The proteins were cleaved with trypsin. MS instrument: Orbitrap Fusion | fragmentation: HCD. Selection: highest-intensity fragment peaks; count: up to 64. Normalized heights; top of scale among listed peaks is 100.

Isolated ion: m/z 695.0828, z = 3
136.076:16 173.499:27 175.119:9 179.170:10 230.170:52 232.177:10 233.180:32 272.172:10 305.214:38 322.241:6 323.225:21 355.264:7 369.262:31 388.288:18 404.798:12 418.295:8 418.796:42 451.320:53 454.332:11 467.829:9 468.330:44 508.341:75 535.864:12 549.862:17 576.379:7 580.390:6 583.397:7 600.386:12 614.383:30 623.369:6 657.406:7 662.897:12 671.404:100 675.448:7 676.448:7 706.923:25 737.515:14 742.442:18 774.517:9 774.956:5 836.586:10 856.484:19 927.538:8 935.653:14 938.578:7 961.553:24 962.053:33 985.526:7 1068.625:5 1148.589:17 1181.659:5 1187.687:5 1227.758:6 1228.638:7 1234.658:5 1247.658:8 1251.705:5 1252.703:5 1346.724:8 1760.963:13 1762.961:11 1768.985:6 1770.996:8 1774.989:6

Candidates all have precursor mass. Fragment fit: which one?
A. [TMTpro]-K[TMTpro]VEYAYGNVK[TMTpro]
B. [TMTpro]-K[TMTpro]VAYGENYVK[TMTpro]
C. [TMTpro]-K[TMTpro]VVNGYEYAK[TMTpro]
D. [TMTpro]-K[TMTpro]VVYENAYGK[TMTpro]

Final answer: D, [TMTpro]-K[TMTpro]VVYENAYGK[TMTpro].

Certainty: 0.99
What each peak is:
136.076: immonium Y
305.214: intact tag
369.262: b1++
418.796: b2++
451.320: y1
468.330: b3++
508.341: y2
549.862: b4++
614.383: b5++
662.897: b6-NH3++
671.404: y3
706.923: b7++
737.515: b1
742.442: y4
836.586: b2
856.484: y5
935.653: b3
985.526: y6
1148.589: y7
1227.758: b5
1247.658: y8
1346.724: y9